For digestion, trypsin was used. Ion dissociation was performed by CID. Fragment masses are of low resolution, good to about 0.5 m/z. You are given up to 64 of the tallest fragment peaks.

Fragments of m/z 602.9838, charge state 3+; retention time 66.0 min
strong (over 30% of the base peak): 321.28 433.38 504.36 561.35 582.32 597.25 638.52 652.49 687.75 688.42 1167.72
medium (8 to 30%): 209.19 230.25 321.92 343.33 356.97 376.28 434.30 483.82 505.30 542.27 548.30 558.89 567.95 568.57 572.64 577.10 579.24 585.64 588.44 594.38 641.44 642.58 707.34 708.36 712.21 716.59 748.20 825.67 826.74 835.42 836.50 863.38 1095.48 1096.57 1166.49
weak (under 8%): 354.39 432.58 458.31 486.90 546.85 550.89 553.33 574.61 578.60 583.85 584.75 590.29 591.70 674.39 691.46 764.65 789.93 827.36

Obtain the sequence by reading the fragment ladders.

The precursor appears at m/z 602.9838 with charge 3+; its neutral mass is 1805.930 Da.

The y ladder begins at 19.018 (water plus a proton) and is read from the C-terminus:
y1 376.28: +357.26 = K(+229.16)
y2 433.38: +57.10 = G
y3 504.36: +70.98 = A
y4 641.44: +137.08 = H
Intact peptide (MH+) less the final y ion: 1165.50 = a stretch of undetermined residues

b series, N-terminal residue first, counted from a proton (1.007):
b2 579.24: +578.23 = tentatively W + Y, after taking off the terminal +229.16, order unknown
b3 707.34: +128.10 = Q
b4 835.42: +128.08 = Q
b6 1095.48: +260.06 = tentatively E + M, or F + L/I, or L/I + M(+15.99), or P + Y, order unknown
b7 1166.49: +71.01 = A

Partial sequence: <gap 578.23>QQ<gap 260.06>AHAGK(tmt).

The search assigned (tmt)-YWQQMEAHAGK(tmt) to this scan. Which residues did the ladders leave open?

578.23: (tmt)-YW, 578.306 by calculation
260.06: ME, 260.083 by calculation
Peptide mass: 1805.929 Da (calculated).

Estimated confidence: confident
Assigned peaks: y1 at 376.28 | y2 at 433.38 | y3 at 504.36 | y4 at 641.44 | y4++ at 321.28 | y5++ at 356.97 | y7++ at 486.90 | y8++ at 550.89 | b2 at 579.24 | b3 at 707.34 | b4 at 835.42 | b5++ at 483.82 | b6 at 1095.48 | b6++ at 548.30 | b7 at 1166.49 | b7++ at 583.85 | b8++ at 652.49 | b9++ at 687.75 | b10++ at 716.59 | b2-H2O at 561.35 | p-H2O+++ at 597.25 | y2 iso1 at 434.30 | y3 iso1 at 505.30 | y4 iso1 at 642.58 | b4 iso1 at 836.50 | b6 iso1 at 1096.57